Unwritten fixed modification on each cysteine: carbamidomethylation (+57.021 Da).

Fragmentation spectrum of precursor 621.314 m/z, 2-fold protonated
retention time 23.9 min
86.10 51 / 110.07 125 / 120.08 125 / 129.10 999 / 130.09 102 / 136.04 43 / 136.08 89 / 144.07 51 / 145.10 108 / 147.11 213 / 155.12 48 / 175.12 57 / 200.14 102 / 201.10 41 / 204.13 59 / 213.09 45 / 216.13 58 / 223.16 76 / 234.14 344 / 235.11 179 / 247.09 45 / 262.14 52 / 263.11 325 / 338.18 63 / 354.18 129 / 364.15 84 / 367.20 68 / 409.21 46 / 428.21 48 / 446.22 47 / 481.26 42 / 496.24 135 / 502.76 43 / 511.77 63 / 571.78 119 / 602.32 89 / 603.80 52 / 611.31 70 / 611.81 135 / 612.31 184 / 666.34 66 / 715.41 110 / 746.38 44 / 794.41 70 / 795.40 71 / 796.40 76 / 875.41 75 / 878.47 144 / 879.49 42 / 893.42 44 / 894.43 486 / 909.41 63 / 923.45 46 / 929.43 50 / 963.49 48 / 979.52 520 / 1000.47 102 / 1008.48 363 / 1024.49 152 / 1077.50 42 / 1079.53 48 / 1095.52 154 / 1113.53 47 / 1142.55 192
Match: VM[+31.9898]TYLRPDSK
Confidence in the match: 0.90
Bond coverage: 8 of 9 | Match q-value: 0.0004 | Source protein: S-adenosylmethionine synthase (metK, A0A1P8JIW5)
Ion assignments:
y1-H2O	129.10
y8	979.52
b8	1008.48
y2	234.14
b2	263.11
y1	147.11
y9	1142.55
p-H2O²⁺	612.31
a2	235.11
y7	878.47
y9²⁺	571.78
y6	715.41
y1-NH3	130.09
imm. Y	136.08
y5	602.32
b3	364.15
b6	796.40
y2-H2O	216.13
imm. L/I	86.10
y4-H2O	428.21
y4	446.22
internal PD	213.09
b9-H2O	1077.50
y8-H2O²⁺	481.26

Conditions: The sample analysed here came from Prevotella intermedia ATCC 25611 = DSM 20706. Experimental condition: strain: ATCC 25611. Cleavage enzyme: trypsin. The instrument used was Orbitrap Fusion Lumos.